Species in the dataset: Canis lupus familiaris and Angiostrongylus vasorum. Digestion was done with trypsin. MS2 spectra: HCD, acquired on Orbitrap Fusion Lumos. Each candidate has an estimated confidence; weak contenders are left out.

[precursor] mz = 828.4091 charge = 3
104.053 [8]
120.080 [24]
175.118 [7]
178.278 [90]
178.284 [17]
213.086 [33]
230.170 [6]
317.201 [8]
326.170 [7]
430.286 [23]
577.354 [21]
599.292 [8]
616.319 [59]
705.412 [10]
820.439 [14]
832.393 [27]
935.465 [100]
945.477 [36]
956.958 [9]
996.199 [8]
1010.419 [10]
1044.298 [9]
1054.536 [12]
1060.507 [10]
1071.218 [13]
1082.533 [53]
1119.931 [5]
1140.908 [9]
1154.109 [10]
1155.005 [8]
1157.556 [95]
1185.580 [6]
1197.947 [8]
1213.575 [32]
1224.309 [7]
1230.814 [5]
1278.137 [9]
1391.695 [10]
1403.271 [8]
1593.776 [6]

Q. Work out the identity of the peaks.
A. y1 +R at 175.118, y5 at 616.319, y7 +SE at 832.393, y8 +I at 945.477, y9 +D at 1060.507, y10 +P at 1157.556, b1 +(+229.16)-S at 317.201, b2 +I at 430.286, b3 +F at 577.354, b4 +Q at 705.412, b5 +D at 820.439, b6 +D at 935.465, b7 +F at 1082.533, b8 +M at 1213.575, y5-NH3 at 599.292, a7 at 1054.536, a8 at 1185.580, internal PD at 213.086, internal IPD at 326.170, imm M at 104.053, imm F at 120.080, whole tag at 230.170

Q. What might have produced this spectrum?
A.
#1 (+229.16)-SIFQDDFMIPDISEPGTWR (high)